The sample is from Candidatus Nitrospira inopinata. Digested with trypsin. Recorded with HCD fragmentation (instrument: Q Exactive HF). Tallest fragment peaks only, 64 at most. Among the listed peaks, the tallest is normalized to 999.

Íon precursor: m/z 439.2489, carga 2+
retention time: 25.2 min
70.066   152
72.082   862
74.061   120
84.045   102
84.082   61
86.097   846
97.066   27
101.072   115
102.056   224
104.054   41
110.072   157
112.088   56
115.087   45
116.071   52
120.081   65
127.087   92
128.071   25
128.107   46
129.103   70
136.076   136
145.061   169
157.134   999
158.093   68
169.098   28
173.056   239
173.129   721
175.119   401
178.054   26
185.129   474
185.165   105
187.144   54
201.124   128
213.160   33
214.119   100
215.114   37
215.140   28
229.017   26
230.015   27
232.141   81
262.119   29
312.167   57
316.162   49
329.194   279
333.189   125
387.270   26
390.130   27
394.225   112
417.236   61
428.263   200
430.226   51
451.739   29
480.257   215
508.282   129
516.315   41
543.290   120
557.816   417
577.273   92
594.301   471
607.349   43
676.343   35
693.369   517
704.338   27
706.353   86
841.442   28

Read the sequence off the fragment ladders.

Precursor m/z = 439.2489, charge = 2+, neutral mass = 876.483 Da.

The y ions, taken from the C-terminus, build up from water plus a proton (19.018):
y1 175.119: +156.101 = R
y2 232.141: +57.022 = G
y3 333.189: +101.048 = T
y4 480.257: +147.068 = F
y5 594.301: +114.044 = N
y6 693.369: +99.068 = V
Last y -> MH+ (whole peptide): 184.12 = perhaps A + L/I (order unknown)

Reading, N- to C-terminus: {184.12}VNFTGR (unresolved stretches are given as masses).

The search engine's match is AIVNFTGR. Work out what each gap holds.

AI accounts for the 184.12 gap (calc. 184.121).
Peptide mass: 876.482 Da (calculated).

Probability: 0.99
Peak assignments: 72.082 imm. V | 74.061 imm. T | 86.097 imm. L/I | 112.088 imm. R-NH3 | 120.081 imm. F | 157.134 a2 | 158.093 y1-NH3 | 175.119 y1 | 185.129 b2 | 185.165 internal-IV-CO | 213.160 internal-IV | 214.119 internal-VN | 215.114 y2-NH3 | 232.141 y2 | 262.119 internal-NF | 316.162 y3-NH3 | 333.189 y3 | 480.257 y4 | 577.273 y5-NH3 | 594.301 y5 | 676.343 y6-NH3 | 693.369 y6